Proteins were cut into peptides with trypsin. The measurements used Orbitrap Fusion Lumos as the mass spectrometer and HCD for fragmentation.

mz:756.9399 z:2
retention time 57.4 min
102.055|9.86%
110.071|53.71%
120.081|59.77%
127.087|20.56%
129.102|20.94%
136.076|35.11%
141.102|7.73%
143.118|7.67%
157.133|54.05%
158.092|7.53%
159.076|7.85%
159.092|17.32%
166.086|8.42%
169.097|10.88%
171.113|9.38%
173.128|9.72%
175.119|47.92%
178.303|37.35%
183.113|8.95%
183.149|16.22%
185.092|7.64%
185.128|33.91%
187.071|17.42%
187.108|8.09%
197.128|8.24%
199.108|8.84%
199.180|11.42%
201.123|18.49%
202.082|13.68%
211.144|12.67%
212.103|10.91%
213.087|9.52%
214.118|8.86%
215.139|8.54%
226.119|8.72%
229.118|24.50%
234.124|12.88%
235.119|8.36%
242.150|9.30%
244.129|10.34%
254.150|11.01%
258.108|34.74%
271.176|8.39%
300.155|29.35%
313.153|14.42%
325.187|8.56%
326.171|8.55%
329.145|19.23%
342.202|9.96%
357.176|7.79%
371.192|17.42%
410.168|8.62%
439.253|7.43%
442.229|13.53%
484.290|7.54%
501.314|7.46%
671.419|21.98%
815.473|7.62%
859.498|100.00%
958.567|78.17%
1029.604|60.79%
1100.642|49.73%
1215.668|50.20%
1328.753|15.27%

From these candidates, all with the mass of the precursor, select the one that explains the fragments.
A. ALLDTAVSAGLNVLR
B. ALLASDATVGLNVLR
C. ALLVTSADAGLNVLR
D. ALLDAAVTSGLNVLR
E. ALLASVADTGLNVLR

The answer is D.

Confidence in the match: 99%
Fragment annotation: 859.498 = y8, 958.567 = y9, 1029.604 = y10, 157.133 = a2, 1215.668 = y12, 1100.642 = y11, 175.119 = y1, 258.108 = DAA internal, 185.128 = b2, 300.155 = LDA internal, 229.118 = LD internal, 671.419 = y6, 201.123 = VT internal, 187.071 = DA internal, 371.192 = LDAA internal, 1328.753 = y13, 342.202 = LLD internal, 173.128 = VT-CO internal, 171.113 = AV internal, 242.150 = AAV internal, 183.113 = VT-H2O internal, 214.118 = NV internal, 271.176 = y2-NH3, 159.076 = DA-CO internal, 357.176 = DAAV internal, 143.118 = AV-CO internal, 484.290 = y4-NH3, 158.092 = y1-NH3, 501.314 = y4